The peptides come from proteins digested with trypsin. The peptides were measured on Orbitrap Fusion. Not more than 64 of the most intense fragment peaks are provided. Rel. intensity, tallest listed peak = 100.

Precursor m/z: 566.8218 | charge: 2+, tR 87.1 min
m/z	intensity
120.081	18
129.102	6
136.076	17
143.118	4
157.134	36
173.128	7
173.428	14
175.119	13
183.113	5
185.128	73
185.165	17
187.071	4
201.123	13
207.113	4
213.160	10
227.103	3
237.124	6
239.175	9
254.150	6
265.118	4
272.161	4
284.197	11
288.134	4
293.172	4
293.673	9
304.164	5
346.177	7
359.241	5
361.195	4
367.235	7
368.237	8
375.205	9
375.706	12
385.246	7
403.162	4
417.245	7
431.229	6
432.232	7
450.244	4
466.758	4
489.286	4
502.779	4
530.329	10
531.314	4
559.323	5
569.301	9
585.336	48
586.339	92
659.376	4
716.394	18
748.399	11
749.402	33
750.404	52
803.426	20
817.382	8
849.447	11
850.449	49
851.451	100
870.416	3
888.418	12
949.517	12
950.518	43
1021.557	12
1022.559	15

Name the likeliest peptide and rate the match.
1) LAVTYPEIAR, probability 99%

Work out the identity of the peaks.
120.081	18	none
129.102	6	none
136.076	17	imm. Y
143.118	4	none
157.134	36	a2
173.128	7	none
173.428	14	none
175.119	13	y1
183.113	5	none
185.128	73	b2
185.165	17	none
187.071	4	none
201.123	13	none
207.113	4	none
213.160	10	none
227.103	3	none
237.124	6	none
239.175	9	none
254.150	6	AVT-18 internal
265.118	4	none
272.161	4	AVT internal
284.197	11	b3
288.134	4	none
293.172	4	y5(2+)
293.673	9	none
304.164	5	none
346.177	7	none
359.241	5	y3
361.195	4	none
367.235	7	b4-18
368.237	8	none
375.205	9	none
375.706	12	none
385.246	7	b4
403.162	4	none
417.245	7	none
431.229	6	none
432.232	7	none
450.244	4	none
466.758	4	none
489.286	4	none
502.779	4	none
530.329	10	none
531.314	4	none
559.323	5	none
569.301	9	none
585.336	48	y5
586.339	92	none
659.376	4	none
716.394	18	none
748.399	11	y6
749.402	33	none
750.404	52	none
803.426	20	none
817.382	8	none
849.447	11	y7
850.449	49	none
851.451	100	none
870.416	3	none
888.418	12	none
949.517	12	none
950.518	43	none
1021.557	12	none
1022.559	15	none